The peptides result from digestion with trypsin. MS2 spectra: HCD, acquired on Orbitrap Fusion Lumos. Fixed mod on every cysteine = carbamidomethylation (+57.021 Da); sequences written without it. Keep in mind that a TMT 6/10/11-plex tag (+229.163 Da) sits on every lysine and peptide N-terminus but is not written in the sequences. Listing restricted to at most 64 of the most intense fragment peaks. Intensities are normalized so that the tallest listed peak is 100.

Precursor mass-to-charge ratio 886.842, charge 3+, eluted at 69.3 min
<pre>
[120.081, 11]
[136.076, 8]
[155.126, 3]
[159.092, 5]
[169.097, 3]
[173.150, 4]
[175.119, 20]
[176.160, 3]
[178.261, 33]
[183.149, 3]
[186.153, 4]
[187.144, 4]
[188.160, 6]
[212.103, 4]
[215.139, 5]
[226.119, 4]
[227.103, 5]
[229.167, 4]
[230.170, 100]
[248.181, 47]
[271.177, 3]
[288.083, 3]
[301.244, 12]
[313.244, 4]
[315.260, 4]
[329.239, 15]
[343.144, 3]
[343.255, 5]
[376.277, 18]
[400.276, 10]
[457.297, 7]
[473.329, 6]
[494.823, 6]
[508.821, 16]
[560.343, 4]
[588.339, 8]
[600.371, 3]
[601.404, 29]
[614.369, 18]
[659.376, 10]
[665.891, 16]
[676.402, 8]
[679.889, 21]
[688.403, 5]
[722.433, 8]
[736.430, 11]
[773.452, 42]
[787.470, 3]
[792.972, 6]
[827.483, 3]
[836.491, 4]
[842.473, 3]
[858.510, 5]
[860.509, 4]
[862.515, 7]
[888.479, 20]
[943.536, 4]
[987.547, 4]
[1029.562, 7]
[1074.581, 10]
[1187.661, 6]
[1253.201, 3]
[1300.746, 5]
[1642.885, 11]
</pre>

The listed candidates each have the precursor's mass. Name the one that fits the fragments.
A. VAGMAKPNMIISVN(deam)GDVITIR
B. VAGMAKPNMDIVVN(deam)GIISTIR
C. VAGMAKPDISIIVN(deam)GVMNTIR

A, namely VAGMAKPNMIISVN(deam)GDVITIR.

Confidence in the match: very strong
Labelled peaks: 175.119 [y1+]; 187.144 [internal-IT-CO]; 212.103 [internal-PN]; 215.139 [internal-IT]; 230.170 [intact tag]; 271.177 [y2-NH3+]; 288.083 [internal-N(deam)GD]; 301.244 [a1+]; 329.239 [b1+]; 343.144 [internal-PNM]; 400.276 [b2+]; 457.297 [b3+]; 508.821 [b6++]; 560.343 [a4+]; 588.339 [b4+]; 601.404 [y5+]; 614.369 [b8++]; 659.376 [b5+]; 679.889 [b9++]; 736.430 [b10++]; 773.452 [y7+]; 792.972 [b11++]; 827.483 [b12-H2O++]; 836.491 [b12++]; 888.479 [y8+]; 943.536 [b14++]; 987.547 [y9+]; 1029.562 [b16++]; 1074.581 [y10+]; 1187.661 [y11+]; 1300.746 [y12+]; 1642.885 [y15+]